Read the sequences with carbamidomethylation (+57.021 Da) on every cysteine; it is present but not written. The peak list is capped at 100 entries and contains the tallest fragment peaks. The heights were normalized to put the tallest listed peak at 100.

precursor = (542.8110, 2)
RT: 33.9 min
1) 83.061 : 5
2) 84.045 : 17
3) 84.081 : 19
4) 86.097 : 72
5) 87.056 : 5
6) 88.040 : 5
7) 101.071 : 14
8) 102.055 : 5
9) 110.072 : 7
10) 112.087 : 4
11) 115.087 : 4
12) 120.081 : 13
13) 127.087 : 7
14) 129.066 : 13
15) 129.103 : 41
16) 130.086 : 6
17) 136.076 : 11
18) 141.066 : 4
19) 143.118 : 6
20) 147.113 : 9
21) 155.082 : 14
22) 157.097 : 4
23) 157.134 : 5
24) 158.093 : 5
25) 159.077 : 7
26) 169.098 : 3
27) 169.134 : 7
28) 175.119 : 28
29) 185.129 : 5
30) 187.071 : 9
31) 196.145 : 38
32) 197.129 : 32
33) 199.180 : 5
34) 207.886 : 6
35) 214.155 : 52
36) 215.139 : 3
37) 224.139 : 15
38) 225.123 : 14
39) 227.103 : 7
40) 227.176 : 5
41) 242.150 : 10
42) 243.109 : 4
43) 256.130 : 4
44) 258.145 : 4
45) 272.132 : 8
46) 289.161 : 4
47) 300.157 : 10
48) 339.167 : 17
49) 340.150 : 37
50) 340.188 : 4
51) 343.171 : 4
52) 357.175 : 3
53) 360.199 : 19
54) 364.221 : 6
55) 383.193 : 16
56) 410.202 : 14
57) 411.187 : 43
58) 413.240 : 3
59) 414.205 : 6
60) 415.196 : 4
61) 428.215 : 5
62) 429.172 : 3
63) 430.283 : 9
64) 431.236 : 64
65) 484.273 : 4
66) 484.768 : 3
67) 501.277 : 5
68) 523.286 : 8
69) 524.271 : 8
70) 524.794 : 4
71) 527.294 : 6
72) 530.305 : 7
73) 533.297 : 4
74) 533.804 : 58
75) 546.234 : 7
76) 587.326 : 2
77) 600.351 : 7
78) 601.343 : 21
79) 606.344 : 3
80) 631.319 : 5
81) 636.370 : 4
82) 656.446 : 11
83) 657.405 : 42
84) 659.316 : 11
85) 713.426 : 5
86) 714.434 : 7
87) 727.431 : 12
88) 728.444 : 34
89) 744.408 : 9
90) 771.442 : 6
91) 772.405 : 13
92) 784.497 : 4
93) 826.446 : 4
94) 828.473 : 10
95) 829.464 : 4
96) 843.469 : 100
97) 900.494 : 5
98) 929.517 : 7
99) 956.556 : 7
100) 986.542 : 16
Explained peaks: 84.045 is imm Q-NH3; 86.097 is imm L/I; 87.056 is imm N; 88.040 is imm D; 101.071 is a1; 112.087 is imm R-NH3; 157.134 is internal AL-CO; 158.093 is y1-NH3; 159.077 is internal DA-CO; 175.119 is y1; 185.129 is internal AL; 187.071 is internal DA; 199.180 is internal LL-CO; 214.155 is a2; 224.139 is b2-H2O; 225.123 is b2-NH3; 227.176 is internal LL; 242.150 is b2; 289.161 is y2; 300.157 is internal IDA; 339.167 is b3-H2O; 340.150 is b3-NH3; 343.171 is y3-NH3; 357.175 is b3; 360.199 is y3; 410.202 is b4-H2O; 411.187 is b4-NH3; 413.240 is internal IDAL; 428.215 is b4; 431.236 is y4; 523.286 is b5-H2O; 524.271 is b5-NH3; 527.294 is y5-NH3; 533.804 is prec-H2O^2+; 636.370 is b6-H2O; 657.405 is y6; 728.444 is y7; 826.446 is y8-NH3; 843.469 is y8; 956.556 is y9
Sequence: QIDALLAANR - secure, 99%
Modifications: none; Explained intensity: 60%; Backbone bonds with an ion: 8 of 9; Residues whose order the peaks leave open: none

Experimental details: Taxonomy: Burkholderia sp. H5.7(2011). Two Burkholderia strains isolated from uranium-contaminated soil were grown in microcosms with or without uranyl nitrate to study how they cope with uranium stress. Cell proteomes from treated and untreated cultures at day 1, the time of maximum uranium depletion, were compared by label-free shotgun proteomics alongside genome sequencing. Conditions of this sample: strain: SRS-46; genome: SAMN08567954; material: cells; treatment: untreated (no uranium); dose: 0 µM uranium; time: 1 day; medium: 4 M medium with 0.04% yeast extract. Proteins were proteolysed with trypsin. Mass spectrometer: Q Exactive.